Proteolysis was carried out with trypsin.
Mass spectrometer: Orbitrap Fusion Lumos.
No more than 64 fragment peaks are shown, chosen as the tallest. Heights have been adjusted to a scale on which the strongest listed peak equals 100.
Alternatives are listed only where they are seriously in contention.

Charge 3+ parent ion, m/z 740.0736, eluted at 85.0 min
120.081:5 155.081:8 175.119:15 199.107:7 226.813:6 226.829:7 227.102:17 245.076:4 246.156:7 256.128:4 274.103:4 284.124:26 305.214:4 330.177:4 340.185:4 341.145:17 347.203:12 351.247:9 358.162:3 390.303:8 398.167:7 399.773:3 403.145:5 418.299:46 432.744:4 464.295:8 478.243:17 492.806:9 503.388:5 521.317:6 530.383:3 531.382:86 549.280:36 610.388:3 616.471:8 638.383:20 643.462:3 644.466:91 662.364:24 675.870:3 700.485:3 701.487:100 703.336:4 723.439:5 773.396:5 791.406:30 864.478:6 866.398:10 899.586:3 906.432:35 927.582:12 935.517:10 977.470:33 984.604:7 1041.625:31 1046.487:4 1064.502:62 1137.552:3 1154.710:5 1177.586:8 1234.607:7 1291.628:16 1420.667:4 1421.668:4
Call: [+304.2071]-LLIGPEGGLSADEIAMTAR
P(correct): 99%
Runners-up: n/a
Theoretical neutral mass: 2217.2000 Da
Matched intensity: 85%
Backbone bonds with an ion: 18 of 18
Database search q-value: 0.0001
Measured neutral mass: 2217.199 Da
Order not fixed by the main ion series: none
Peak identities:
155.081: int GP
175.119: y_1
199.107: int PE-CO
227.102: int PE
245.076: int DE
246.156: y_2
274.103: int SAD
284.124: int GPE
305.214: intact tag
330.177: y_3-NH3
341.145: int GPEG
347.203: y_3
358.162: int DEI
390.303: a_1
403.145: int SADE
418.299: b_1
478.243: y_4
503.388: a_2
531.382: b_2
549.280: y_5
616.471: a_3
644.466: b_3
662.364: y_6
701.487: b_4
773.396: y_7-H2O
791.406: y_7
899.586: a_6
906.432: y_8
927.582: b_6
977.470: y_9
984.604: b_7
1041.625: b_8
1046.487: y_10-H2O
1064.502: y_10
1154.710: b_9
1177.586: y_11
1234.607: y_12
1291.628: y_13
1420.667: y_14
1421.668: y_14 13C
Probable second peptide in the scan: [+304.2071]-IGYPEAFASLYQAEAER (3+, m/z 740.38): b_3 638.383, y_6 703.336, b_5 864.478, y_7 866.398, b_6 935.517, y_10 1137.552